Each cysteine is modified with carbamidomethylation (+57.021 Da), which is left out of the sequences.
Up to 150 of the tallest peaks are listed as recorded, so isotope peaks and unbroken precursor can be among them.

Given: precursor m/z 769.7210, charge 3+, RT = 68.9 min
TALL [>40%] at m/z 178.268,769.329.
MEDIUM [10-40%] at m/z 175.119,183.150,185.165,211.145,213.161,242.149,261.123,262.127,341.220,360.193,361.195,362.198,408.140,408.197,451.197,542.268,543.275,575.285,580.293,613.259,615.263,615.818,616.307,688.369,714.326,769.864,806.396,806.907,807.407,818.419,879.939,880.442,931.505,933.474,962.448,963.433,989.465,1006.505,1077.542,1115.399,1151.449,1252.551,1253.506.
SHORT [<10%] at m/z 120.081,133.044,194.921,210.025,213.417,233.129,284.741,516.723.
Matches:
  (+43.01)-VAGHPDVVINNAAGNFISPSER, probability 30%
  something unlisted, probability 70%
Annotation:
* 175.119 = y1
* 575.285 = y5
* 688.369 = y6
* 1006.505 = y9
* 1077.542 = y10
* 408.197 = b4
* 818.419 = b8
* 931.505 = b9
* 580.293 = b11^2+
* 615.818 = b12^2+
* 989.465 = y9-NH3
* 120.081 = Imm-F

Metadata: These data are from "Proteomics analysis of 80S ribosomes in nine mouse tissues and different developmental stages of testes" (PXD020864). The sample under study is from Mus musculus. Protease for the digest: trypsin. The instrument was Orbitrap Fusion Lumos, and the fragmentation method was HCD.